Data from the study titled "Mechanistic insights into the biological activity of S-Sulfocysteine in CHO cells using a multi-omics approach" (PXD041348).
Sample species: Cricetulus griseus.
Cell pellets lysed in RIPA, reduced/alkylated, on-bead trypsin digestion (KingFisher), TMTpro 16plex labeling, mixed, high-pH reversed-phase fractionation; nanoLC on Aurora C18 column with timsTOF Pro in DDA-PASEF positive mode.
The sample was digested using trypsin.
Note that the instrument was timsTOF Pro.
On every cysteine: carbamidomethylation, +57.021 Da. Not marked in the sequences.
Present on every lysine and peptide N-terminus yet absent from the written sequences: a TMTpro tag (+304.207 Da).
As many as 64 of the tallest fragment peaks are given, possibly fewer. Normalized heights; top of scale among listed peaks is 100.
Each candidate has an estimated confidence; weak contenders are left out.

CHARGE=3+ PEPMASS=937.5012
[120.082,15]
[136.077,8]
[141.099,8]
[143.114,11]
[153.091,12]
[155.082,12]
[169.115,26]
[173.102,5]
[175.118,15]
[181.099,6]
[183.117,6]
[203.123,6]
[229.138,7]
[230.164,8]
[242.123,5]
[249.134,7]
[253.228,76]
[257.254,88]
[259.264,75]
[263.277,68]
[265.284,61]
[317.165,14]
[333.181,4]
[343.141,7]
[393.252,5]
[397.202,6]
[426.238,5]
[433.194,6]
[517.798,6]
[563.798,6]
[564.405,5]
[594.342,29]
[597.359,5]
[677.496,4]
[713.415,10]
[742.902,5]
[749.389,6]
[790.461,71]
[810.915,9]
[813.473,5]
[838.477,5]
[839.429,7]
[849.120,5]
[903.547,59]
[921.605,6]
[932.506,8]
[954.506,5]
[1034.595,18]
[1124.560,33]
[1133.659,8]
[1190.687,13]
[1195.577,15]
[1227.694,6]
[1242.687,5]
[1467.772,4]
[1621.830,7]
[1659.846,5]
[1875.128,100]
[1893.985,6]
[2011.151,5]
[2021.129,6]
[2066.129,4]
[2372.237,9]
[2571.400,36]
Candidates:
  STTPVIMVGPGTGIAPFMGFIQER	highly likely, 90%
PTMs: only the fixed ones | Mass error: -0.5 ppm | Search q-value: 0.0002
Ions assigned:
790.461	b5
903.547	b6
1124.560	y9
594.342	b3
1034.595	b7
120.082	immonium F
1195.577	y10
175.118	y1
1190.687	b9
810.915	y15^2
1133.659	b8
839.429	y16^2
433.194	int PFMG
749.389	y6
426.238	int PGTGI
1659.846	y16-H2O